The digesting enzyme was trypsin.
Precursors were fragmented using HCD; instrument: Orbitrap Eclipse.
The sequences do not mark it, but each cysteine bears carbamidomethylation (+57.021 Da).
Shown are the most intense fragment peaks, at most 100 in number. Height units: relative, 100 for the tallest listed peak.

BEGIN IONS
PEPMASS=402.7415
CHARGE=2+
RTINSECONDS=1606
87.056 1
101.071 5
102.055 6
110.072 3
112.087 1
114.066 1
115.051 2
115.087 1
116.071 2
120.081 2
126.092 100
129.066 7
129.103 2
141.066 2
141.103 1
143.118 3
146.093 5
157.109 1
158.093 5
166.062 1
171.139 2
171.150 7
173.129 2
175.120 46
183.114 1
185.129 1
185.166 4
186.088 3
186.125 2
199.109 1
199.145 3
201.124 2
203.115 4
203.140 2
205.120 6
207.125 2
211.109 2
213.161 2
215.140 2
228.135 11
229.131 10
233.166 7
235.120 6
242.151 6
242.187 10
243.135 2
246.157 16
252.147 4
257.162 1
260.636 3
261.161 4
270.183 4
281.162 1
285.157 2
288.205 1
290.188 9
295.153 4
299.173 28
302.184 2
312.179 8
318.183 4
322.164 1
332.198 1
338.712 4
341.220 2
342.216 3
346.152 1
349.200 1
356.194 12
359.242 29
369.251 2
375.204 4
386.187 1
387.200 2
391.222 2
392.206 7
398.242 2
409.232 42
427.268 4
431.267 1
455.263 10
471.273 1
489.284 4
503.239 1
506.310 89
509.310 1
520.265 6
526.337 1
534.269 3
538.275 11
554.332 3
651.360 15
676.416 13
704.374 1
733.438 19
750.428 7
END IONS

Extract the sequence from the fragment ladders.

Precursor m/z 402.7415 at 2+ works out to 803.468 Da neutral mass.

Take water plus a proton (19.018) as the start and read the y series from the C-terminus:
y1 175.120: +156.102 = R
y2 246.157: +71.037 = A
y3 359.242: +113.085 = L/I
y4 506.310: +147.068 = F
y(n) 676.416: +170.106 = possibly A + V, or G + L/I (order not shown)
y(n) 733.438: +57.022 = G
Step from the final y ion to the whole peptide (MH+): 71.04 = A

b series from the N-terminal end, starting value H+ (1.007):
b(n) 129.066: +128.059 = possibly Q, or A + G (order not shown)
b(n) 299.173: +170.107 = possibly A + V, or G + L/I (order not shown)

Reading, N- to C-terminus: AG<170.107>FLAR (unresolved stretches are given as masses). Leu and Ile weigh the same, so both are written L.

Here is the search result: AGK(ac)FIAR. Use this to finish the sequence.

The gap of 170.107 is K(ac), calculated 170.106.
Its calculated mass is 803.465 Da, and the precursor gives 803.468.

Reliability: 99%
Assignments: a2 = 101.071, imm. R-NH3 = 112.087, imm. F = 120.081, imm. K(ac)-NH3 = 126.092, b2 = 129.066, imm. K(ac) = 143.118, y1-H2O = 157.109, y1-NH3 = 158.093, y1 = 175.120, internal IA = 185.129, internal GK(ac) = 228.135, y2-NH3 = 229.131, internal FI-CO = 233.166, y2 = 246.157, internal FI = 261.161, b3-H2O = 281.162, internal K(ac)F-CO = 290.188, b3 = 299.173, internal K(ac)F = 318.183, internal FIA = 332.198, y5++ = 338.712, y3-NH3 = 342.216, y3 = 359.242, internal GK(ac)F = 375.204, internal K(ac)FI = 431.267, y4-NH3 = 489.284, y4 = 506.310, y5 = 676.416, y6 = 733.438